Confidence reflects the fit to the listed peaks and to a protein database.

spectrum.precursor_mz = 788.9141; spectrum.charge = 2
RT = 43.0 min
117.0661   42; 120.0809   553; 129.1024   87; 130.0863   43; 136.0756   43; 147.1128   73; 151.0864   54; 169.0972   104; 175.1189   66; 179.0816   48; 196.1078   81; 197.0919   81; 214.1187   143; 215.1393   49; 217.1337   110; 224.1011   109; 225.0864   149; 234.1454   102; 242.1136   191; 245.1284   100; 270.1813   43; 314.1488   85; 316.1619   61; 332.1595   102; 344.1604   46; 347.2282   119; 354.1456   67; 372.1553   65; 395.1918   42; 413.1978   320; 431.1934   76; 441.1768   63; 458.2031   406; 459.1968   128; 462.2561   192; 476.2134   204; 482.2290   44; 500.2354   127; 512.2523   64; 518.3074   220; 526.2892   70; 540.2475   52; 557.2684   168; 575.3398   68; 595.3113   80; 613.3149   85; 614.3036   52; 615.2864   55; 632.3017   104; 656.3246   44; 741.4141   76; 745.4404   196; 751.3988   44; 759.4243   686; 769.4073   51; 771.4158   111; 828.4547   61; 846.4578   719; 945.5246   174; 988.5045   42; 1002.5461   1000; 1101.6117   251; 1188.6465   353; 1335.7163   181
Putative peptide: (cam)-SPFSVGVSPSLDLSK (confidence 65%)
Interpreted peaks: 117.0661 is a1; 120.0809 is imm. F; 129.1024 is y1-H2O; 130.0863 is y1-NH3; 147.1128 is y1; 214.1187 is a2; 217.1337 is PF-CO internal; 224.1011 is b2-H2O; 234.1454 is y2; 242.1136 is b2; 245.1284 is PF internal; 314.1488 is PFS-H2O internal; 332.1595 is PFS internal; 347.2282 is y3; 458.2031 is b4-H2O; 462.2561 is y4; 476.2134 is b4; 526.2892 is PSLDL internal; 557.2684 is b5-H2O; 575.3398 is y5; 613.3149 is PSLDLS internal; 632.3017 is b6; 741.4141 is y7-H2O; 759.4243 is y7; 846.4578 is y8; 945.5246 is y9; 1002.5461 is y10; 1101.6117 is y11; 1188.6465 is y12; 1335.7163 is y13

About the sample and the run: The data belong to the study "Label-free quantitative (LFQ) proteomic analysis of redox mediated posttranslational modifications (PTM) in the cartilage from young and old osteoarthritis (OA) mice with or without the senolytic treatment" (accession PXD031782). The sample was sourced from Mus musculus. Sample conditions: strain: C57BL/6; material: knee joint cartilage; health: osteoarthritis (anterior cruciate ligament transection). Proteolysis was carried out with trypsin. Spectrometer: Q Exactive HF.